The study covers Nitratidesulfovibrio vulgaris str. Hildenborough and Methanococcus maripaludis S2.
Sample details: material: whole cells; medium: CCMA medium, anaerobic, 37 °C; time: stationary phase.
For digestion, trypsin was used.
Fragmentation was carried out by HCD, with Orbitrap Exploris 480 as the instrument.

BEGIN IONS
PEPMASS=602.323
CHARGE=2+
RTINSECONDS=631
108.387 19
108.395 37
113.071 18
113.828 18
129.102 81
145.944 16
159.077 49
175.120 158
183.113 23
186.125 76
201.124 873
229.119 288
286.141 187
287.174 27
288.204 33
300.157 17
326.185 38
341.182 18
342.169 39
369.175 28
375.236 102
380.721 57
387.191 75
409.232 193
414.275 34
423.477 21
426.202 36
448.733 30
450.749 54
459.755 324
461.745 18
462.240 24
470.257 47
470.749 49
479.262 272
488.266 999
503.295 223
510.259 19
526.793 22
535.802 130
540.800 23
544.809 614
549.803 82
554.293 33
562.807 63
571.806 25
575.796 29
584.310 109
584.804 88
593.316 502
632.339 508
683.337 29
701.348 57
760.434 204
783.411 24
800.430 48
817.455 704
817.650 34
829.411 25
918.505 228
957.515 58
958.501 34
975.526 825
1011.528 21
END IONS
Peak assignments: 159.077: int(GT), 175.120: y1, 186.125: int(GK), 201.124: a2, 229.119: b2, 286.141: b3, 287.174: int(TGK), 288.204: y2, 342.169: b7-H2O++, 369.175: b4-H2O, 375.236: y3, 380.721: y6++, 387.191: b4, 409.232: y7++, 426.202: b5-H2O, 450.749: y8-H2O++, 459.755: y8++, 479.262: y9-H2O++, 488.266: y9++, 503.295: y4, 535.802: y10-H2O++, 544.809: y10++, 554.293: b6-H2O, 593.316: prec-H2O++, 632.339: y5, 683.337: b7-H2O, 701.348: b7, 760.434: y6, 800.430: y7-NH3, 817.455: y7, 829.411: b8, 918.505: y8, 957.515: y9-H2O, 958.501: y9-NH3, 975.526: y9
Sequence: DLGTGKEQSIR 99%
Theoretical neutral mass: 1202.6255 Da
Intensity explained: 89%
Backbone bonds with an ion: 10 of 10
Precursor neutral mass: 1202.631 Da
Residues whose order the peaks leave open: none